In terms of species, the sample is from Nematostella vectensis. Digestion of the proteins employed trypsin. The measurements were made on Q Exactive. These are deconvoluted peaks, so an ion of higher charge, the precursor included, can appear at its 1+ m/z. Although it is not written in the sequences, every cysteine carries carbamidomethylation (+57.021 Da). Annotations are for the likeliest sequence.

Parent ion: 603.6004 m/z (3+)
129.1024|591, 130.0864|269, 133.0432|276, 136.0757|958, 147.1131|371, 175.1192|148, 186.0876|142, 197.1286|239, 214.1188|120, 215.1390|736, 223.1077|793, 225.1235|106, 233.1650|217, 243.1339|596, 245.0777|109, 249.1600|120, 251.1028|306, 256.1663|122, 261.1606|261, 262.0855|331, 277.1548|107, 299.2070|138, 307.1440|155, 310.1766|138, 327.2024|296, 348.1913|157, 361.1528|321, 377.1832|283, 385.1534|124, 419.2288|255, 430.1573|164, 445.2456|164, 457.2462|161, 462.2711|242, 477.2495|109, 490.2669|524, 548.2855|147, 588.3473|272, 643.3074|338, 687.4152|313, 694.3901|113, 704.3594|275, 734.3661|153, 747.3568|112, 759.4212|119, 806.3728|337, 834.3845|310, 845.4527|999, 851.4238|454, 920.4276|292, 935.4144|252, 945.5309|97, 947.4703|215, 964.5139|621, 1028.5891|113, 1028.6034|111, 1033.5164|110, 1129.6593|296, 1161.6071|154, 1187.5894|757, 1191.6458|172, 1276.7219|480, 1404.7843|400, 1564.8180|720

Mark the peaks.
{"147.1131": "y1 +K", "310.1766": "y2 +Y", "457.2462": "y3 +F", "643.3074": "y5 +GE", "806.3728": "y6 +Y", "935.4144": "y7 +E", "186.0876": "b2 +NA", "430.1573": "b4 +DE", "129.1024": "y1-18", "130.0864": "y1-17", "136.0757": "Imm-Y"}

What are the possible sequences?
  NADEITTEEYGEFYK [0.99]

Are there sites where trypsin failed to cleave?
No site was missed.

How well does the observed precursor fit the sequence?
A theoretical m/z of 603.6002 puts the error at +0.3 ppm.